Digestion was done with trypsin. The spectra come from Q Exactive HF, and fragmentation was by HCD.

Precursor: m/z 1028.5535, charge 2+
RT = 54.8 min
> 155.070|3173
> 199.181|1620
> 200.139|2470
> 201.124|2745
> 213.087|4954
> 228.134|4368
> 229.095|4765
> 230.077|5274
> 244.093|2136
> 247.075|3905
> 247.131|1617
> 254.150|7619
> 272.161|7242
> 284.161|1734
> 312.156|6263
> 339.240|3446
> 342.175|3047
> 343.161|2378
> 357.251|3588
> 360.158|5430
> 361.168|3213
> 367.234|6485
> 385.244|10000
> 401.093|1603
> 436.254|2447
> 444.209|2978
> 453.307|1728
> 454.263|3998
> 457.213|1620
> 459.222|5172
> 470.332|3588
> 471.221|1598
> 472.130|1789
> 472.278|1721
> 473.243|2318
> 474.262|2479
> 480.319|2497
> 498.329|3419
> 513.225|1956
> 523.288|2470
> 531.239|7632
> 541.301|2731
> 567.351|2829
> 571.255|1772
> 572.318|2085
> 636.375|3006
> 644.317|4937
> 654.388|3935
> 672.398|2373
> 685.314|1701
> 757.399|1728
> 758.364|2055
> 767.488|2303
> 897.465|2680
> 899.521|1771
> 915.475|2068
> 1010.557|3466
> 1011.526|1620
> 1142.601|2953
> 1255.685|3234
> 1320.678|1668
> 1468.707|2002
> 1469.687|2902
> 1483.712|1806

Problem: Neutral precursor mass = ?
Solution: Subtract 1.00728 from the m/z and multiply the result by 2: 2055.092 Da.

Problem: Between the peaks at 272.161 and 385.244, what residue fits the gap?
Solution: The residue mass of leucine or isoleucine (L/I) is 113.084, which matches the gap of 113.083.

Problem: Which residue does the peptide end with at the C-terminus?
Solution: L/I (leucine or isoleucine).

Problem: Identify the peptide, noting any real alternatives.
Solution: IGTIISSLNENLVNNLNDI
How sure: high, 99%

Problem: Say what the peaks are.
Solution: 247.131 is y2, 254.150 is b3-H2O, 272.161 is b3, 342.175 is int. NNL, 343.161 is y3-H2O, 357.251 is a4, 361.168 is y3, 367.234 is b4-H2O, 385.244 is b4, 444.209 is int. SLNE, 470.332 is a5, 471.221 is int. LNEN, 474.262 is y4, 480.319 is b5-H2O, 498.329 is b5, 567.351 is b6-H2O, 654.388 is b7-H2O, 672.398 is b7, 685.314 is y6-NH3, 897.465 is y8-NH3, 899.521 is b9, 1010.557 is b10-H2O, 1011.526 is b10-NH3, 1142.601 is b11, 1255.685 is b12

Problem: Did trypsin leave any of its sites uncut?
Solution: None.

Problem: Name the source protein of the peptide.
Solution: BPI fold containing family A, member 2C (BSP30C, Q0PH99), residues 223 to 241.

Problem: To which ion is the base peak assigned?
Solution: The ion at m/z 385.244 is b4, corresponding to the first 4 residues (IGTI), charge 1+.

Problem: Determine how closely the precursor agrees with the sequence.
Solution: Expected m/z 1028.5497; deviation +3.7 ppm.